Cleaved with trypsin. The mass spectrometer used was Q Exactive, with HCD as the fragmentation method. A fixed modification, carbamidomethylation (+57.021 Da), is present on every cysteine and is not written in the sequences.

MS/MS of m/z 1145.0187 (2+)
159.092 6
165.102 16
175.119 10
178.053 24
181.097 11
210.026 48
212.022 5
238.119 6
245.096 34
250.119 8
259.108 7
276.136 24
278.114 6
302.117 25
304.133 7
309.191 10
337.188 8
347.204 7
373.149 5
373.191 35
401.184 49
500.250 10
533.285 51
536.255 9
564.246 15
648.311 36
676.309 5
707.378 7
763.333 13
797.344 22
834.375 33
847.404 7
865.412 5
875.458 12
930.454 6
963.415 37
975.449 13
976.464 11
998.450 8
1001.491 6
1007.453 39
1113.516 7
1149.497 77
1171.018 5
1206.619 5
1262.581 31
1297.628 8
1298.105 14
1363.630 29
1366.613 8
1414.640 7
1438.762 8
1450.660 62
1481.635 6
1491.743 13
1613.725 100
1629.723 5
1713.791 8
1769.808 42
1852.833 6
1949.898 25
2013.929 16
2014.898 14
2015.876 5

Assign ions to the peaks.
175.119 y1, 347.204 y3, 533.285 y4, 648.311 y5, 763.333 y6, 834.375 y7, 963.415 y8, 1149.497 y9, 1262.581 y10, 1363.630 y11, 1450.660 y12, 1613.725 y13, 1769.808 y15, 1007.453 y17++, 276.136 b2, 373.191 b3, 676.309 b6, 1949.898 y17-CH4SO, 998.450 y17-H2O++, 259.108 b2-NH3, 245.096 PM[+15.9949] internal, 302.117 PM[+15.9949]G internal, 304.133 M[+15.9949]GV internal, 373.149 DWA internal, 401.184 PM[+15.9949]GV internal, 500.250 LWEA internal, 564.246 PM[+15.9949]GVY internal, 159.092 immonium W

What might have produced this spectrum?
FQPM[+15.9949]GVYSTLWEADDWATR, 99%